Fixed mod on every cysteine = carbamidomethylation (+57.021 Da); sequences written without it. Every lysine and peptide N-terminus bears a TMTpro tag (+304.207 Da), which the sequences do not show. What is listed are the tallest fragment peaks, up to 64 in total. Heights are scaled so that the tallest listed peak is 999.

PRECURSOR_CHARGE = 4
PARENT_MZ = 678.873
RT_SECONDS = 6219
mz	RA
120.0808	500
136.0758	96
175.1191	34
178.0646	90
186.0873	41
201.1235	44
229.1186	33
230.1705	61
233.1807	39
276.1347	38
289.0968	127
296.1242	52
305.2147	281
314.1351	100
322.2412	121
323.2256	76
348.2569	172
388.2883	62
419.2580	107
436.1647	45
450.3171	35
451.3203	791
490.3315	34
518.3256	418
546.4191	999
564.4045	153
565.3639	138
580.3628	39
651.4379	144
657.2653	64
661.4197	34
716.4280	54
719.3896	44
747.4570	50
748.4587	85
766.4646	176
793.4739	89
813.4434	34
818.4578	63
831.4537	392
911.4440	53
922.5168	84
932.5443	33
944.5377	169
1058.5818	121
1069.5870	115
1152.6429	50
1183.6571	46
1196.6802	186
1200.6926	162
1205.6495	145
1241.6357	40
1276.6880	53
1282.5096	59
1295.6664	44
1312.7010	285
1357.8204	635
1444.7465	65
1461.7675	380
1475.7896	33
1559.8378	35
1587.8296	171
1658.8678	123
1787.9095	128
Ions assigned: y1 = 451.3203, Imm-F = 120.0808, b2 = 518.3256, b5 = 831.4537, b11 = 1461.7675, intact tag = 305.2147, y4 = 766.4646, b6 = 944.5377, y2 = 564.4045, b8 = 1205.6495, y3 = 651.4379, b7 = 1058.5818, b1 = 419.2580, int. PTD = 314.1351, y4-H2O = 748.4587, b11-NH3 = 1444.7465, b4 = 716.4280, b9 = 1276.6880, int. PTD-H2O = 296.1242, y8 = 1152.6429, int. SL = 201.1235, int. AN = 186.0873, b5-H2O = 813.4434, a2 = 490.3315, int. DI = 229.1186
Potential peptides:
1. NVPTDINFANAVSDALDSLK [99%]
PTMs: only the fixed ones; Elemental formula: C107[13C]14H196N26[15N]4O39; Calculated mass: 2711.4627 Da; Share of listed intensity explained: 48%; Bond coverage: 14 of 19; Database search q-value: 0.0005; Protein's organism: Rattus norvegicus

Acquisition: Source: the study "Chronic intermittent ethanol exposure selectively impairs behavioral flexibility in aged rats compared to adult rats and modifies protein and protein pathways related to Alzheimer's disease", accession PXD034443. Origin (species): Rattus norvegicus. Recorded for this sample: material: hippocampus; time: aged (70 weeks old at start); tmt mix: ethanol gavage and water gavage rats; fraction: 1. Enzyme: trypsin. Analysis was carried out on Q Exactive HF.